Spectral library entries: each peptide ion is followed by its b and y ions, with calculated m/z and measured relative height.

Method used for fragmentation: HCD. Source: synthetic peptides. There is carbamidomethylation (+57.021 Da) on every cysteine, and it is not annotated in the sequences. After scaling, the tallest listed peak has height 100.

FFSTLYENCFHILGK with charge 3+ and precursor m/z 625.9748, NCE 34
1. 147.113: 58 (y1)
2. 204.134: 100 (y2)
3. 295.144: 53 (b2)
4. 317.218: 67 (y3)
5. 382.176: 20 (b3)
6. 430.302: 25 (y4)
7. 567.361: 35 (y5)
8. 640.808: 16 (y10(2+))
9. 697.350: 15 (y11(2+))
10. 714.430: 18 (y6)
11. 874.460: 13 (y7)
12. 988.503: 63 (y8)
13. 1117.546: 63 (y9)
14. 1280.609: 60 (y10)

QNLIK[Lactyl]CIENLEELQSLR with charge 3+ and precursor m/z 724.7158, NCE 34
1. 175.119: 100 (y1)
2. 243.109: 9 (b2)
3. 288.203: 32 (y2)
4. 335.200: 10 (b5(2+))
5. 356.193: 22 (b3)
6. 375.235: 26 (y3)
7. 469.277: 13 (b4)
8. 503.294: 20 (y4)
9. 616.378: 40 (y5)
10. 669.393: 18 (b5)
11. 745.420: 50 (y6)
12. 874.463: 77 (y7)
13. 987.547: 23 (y8)
14. 1101.590: 32 (y9)
15. 1230.632: 19 (y10)

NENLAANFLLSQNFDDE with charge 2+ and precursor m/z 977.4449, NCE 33
1. 148.060: 29 (y1)
2. 244.093: 100 (b2)
3. 263.087: 44 (y2)
4. 358.136: 77 (b3)
5. 378.114: 7 (y3)
6. 471.220: 57 (b4)
7. 525.183: 21 (y4)
8. 542.257: 29 (b5)
9. 613.294: 13 (b6)
10. 639.226: 24 (y5)
11. 727.337: 4 (b7)
12. 767.284: 10 (y6)
13. 854.316: 12 (y7)
14. 874.405: 40 (b8)
15. 967.400: 10 (y8)
16. 987.489: 13 (b9)
17. 1080.484: 7 (y9)
18. 1100.573: 3 (b10)

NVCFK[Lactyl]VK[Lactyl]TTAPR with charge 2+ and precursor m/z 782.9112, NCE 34
1. 175.119: 36 (y1)
2. 214.119: 28 (b2)
3. 272.172: 57 (y2)
4. 343.209: 26 (y3)
5. 444.257: 22 (y4)
6. 522.806: 5 (y8(2+))
7. 545.304: 53 (y5)
8. 695.855: 2 (b11(2+))
9. 745.420: 92 (y6)
10. 844.489: 100 (y7)
11. 1044.605: 85 (y8)
12. 1191.673: 80 (y9)
13. 1390.703: 3 (b11)

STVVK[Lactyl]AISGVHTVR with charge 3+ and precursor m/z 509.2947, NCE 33
1. 175.119: 20 (y1)
2. 189.087: 26 (b2)
3. 256.651: 9 (y4(2+))
4. 274.187: 7 (y2)
5. 288.155: 14 (b3)
6. 306.185: 2 (y5(2+))
7. 334.696: 6 (y6(2+))
8. 375.235: 18 (y3)
9. 378.212: 24 (y7(2+))
10. 387.224: 4 (b4)
11. 434.754: 14 (y8(2+))
12. 470.272: 19 (y9(2+))
13. 512.294: 29 (y4)
14. 570.330: 37 (y10(2+))
15. 611.362: 7 (y5)
16. 619.864: 9 (y11(2+))
17. 668.384: 29 (y6)
18. 669.399: 12 (y12(2+))
19. 755.416: 100 (y7)
20. 868.500: 60 (y8)
21. 939.537: 82 (y9)
22. 1139.653: 14 (y10)

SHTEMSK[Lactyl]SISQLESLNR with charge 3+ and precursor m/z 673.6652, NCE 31
1. 175.119: 54 (y1)
2. 225.098: 20 (b2)
3. 289.162: 24 (y2)
4. 326.146: 16 (b3)
5. 402.246: 5 (y3)
6. 430.235: 18 (y7(2+))
7. 480.708: 2 (b8(2+))
8. 489.278: 53 (y4)
9. 530.293: 2 (y9(2+))
10. 580.766: 12 (b10(2+))
11. 586.229: 20 (b5)
12. 618.321: 63 (y5)
13. 701.338: 2 (b12(2+))
14. 731.405: 100 (y6)
15. 859.463: 46 (y7)
16. 873.377: 14 (b7)
17. 946.495: 52 (y8)
18. 960.409: 18 (b8)
19. 1059.579: 43 (y9)
20. 1073.493: 8 (b9)
21. 1146.611: 2 (y10)
22. 1160.525: 6 (b10)
23. 1288.584: 4 (b11)

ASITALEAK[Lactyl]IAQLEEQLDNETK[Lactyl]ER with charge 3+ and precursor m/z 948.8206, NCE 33
1. 159.076: 4 (b2)
2. 175.119: 29 (y1)
3. 272.160: 19 (b3)
4. 304.162: 30 (y2)
5. 373.208: 15 (b4)
6. 444.245: 12 (b5)
7. 479.266: 3 (b9(2+))
8. 482.223: 4 (y7(2+))
9. 504.278: 22 (y3)
10. 557.329: 10 (b6)
11. 571.327: 3 (b11(2+))
12. 605.325: 44 (y4)
13. 635.356: 2 (b12(2+))
14. 686.372: 17 (b7)
15. 734.368: 18 (y5)
16. 757.409: 10 (b8)
17. 848.411: 49 (y6)
18. 957.525: 16 (b9)
19. 963.438: 100 (y7)
20. 1070.609: 8 (b10)
21. 1076.522: 66 (y8)
22. 1141.646: 5 (b11)
23. 1204.580: 35 (y9)
24. 1333.623: 36 (y10)
25. 1462.666: 33 (y11)
26. 1575.750: 16 (y12)
27. 1703.808: 6 (y13)
28. 1774.845: 11 (y14)
29. 1887.929: 3 (y15)

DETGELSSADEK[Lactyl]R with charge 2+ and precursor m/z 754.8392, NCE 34
1. 175.119: 50 (y1)
2. 245.077: 52 (b2)
3. 346.124: 20 (b3)
4. 375.235: 17 (y2)
5. 504.278: 14 (y3)
6. 690.342: 18 (y5)
7. 777.374: 45 (y6)
8. 864.406: 100 (y7)
9. 977.490: 61 (y8)
10. 1106.532: 21 (y9)
11. 1163.554: 36 (y10)
12. 1264.602: 15 (y11)